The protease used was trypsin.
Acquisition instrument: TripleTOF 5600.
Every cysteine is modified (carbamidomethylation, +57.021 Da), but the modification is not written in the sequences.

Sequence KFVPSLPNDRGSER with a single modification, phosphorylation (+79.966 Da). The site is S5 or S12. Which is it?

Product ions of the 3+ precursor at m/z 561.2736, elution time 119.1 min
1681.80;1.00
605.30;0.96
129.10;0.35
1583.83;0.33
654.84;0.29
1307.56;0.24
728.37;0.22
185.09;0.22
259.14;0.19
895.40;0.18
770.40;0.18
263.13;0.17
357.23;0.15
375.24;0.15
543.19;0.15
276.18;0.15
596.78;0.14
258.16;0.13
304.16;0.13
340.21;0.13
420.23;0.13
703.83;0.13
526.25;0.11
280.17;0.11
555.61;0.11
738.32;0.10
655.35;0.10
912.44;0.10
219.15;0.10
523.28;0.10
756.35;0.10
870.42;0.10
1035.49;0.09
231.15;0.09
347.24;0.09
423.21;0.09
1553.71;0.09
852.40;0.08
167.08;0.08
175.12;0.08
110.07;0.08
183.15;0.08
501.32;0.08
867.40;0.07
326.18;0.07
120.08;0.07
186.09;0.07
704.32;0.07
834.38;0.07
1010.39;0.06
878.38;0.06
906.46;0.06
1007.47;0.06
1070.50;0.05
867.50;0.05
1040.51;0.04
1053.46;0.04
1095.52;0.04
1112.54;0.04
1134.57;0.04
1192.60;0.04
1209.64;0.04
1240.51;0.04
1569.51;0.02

A modification at S12 accounts for b5 2+ at 280.17 and y8 at 1010.39, whereas one at S5 does not. S12 is the site: KFVPSLPNDRGS[Phospho]ER.

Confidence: 0.98
Annotation: y1 at 175.12, y2 at 304.16, y8 at 1010.39, y11 at 1307.56, y12 2+ at 703.83, y13 at 1553.71, b2 at 276.18, b3 at 375.24, b5 2+ at 280.17, y8-H3PO4 at 912.44, y10-H3PO4 at 1112.54, y11-H3PO4 2+ at 605.30, y12-H3PO4 2+ at 654.84, y13-H3PO4 2+ at 728.37, b2-H2O at 258.16, b2-NH3 at 259.14, b3-H2O at 357.23, a3 at 347.24, parent at 1681.80, immonium F at 120.08